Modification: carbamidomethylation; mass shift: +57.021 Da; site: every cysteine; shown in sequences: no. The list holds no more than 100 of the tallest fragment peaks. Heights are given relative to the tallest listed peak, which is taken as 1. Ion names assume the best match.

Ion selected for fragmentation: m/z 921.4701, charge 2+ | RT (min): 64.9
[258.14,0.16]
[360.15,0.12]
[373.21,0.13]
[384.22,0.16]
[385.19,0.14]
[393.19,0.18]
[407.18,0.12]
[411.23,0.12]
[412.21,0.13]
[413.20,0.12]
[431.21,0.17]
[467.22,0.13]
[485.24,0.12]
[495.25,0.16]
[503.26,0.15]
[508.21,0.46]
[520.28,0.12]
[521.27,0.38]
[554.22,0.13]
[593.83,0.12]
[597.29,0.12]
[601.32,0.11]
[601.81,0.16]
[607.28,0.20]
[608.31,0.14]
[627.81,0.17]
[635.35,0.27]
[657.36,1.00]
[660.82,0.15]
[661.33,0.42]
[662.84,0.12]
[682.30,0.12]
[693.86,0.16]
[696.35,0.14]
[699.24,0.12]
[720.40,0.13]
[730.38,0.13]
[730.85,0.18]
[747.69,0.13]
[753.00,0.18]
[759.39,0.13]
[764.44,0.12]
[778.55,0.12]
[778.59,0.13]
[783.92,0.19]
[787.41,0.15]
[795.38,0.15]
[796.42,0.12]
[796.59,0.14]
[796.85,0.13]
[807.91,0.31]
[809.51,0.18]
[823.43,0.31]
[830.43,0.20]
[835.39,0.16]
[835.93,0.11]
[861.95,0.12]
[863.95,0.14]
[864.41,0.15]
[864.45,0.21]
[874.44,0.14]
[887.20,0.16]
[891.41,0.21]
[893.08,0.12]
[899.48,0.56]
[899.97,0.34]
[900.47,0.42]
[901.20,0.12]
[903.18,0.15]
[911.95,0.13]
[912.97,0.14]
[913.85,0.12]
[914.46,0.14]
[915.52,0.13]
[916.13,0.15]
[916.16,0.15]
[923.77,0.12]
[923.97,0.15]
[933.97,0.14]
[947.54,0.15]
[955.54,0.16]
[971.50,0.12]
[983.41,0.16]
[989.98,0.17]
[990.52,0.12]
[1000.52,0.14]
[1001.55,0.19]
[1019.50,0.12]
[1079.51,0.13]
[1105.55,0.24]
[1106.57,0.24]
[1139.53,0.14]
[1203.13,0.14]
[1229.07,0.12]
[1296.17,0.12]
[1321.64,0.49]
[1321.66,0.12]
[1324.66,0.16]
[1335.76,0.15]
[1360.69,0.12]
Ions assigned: 508.21 [y(4)] | 807.91 [y(15)^2] | 1105.55 [b(11)-17] | 864.45 [y(16)^2] | 607.28 [y(5)] | 393.19 [y(3)] | 384.22 [b(4)] | 835.39 [b(9)-17] | 503.26 [b(10)-18^2] | 990.52 [y(8)]
Best match: NIGVDNPAAK[+43.0058]VLVDMSR
Chance of being right: 0.35
Could also be: something unlisted, 0.65
Observed mass: 1840.926 Da

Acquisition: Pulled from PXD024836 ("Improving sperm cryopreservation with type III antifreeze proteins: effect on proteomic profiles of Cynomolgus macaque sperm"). Conditions of this sample: organism: Macaca fascicularis; material: sperm. enzyme=trypsin. The experiment used timsTOF Pro as its mass spectrometer.